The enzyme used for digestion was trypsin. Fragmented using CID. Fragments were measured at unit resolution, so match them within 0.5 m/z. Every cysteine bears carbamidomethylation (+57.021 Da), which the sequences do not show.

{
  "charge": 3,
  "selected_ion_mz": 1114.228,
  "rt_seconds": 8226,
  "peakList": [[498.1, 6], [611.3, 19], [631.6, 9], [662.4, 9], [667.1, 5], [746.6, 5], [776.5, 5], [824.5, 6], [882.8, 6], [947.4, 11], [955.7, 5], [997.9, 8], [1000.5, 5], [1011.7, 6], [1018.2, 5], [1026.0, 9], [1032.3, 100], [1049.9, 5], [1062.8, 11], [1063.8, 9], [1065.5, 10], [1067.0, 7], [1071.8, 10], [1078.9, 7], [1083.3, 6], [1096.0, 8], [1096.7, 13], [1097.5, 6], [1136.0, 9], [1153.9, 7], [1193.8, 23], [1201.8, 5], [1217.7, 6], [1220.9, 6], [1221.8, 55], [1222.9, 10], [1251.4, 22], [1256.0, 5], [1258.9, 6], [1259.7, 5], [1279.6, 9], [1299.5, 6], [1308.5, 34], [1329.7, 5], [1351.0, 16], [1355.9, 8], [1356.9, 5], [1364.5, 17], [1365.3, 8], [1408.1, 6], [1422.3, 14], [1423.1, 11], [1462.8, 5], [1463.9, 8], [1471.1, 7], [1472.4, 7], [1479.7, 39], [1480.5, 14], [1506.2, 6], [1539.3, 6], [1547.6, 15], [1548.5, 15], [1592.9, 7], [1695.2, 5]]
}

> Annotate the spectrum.
y5+ 631.6 | y6+ 746.6 | b14++ 824.5 | y7+ 882.8 | y16++ 947.4 | b8+ 955.7 | y8+ 1011.7 | y26+++ 1032.3 | y18++ 1062.8 | y27+++ 1065.5 | y19++ 1136.0 | y20++ 1193.8 | b10+ 1217.7 | y10+ 1221.8 | y10+ 13C 1222.9 | y21++ 1251.4 | y22++ 1308.5 | b11-NH3+ 1329.7 | y11+ 1351.0 | b23++ or y23-H2O++ 1355.9 | y24++ 1422.3 | y12+ 1463.9 | y25++ 1479.7 | y13+ 1592.9

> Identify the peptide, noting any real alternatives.
* FVK(+8)DDLNDDFETSLTELEPLEK(+8)DAYIVR(+10) (confident, 99%)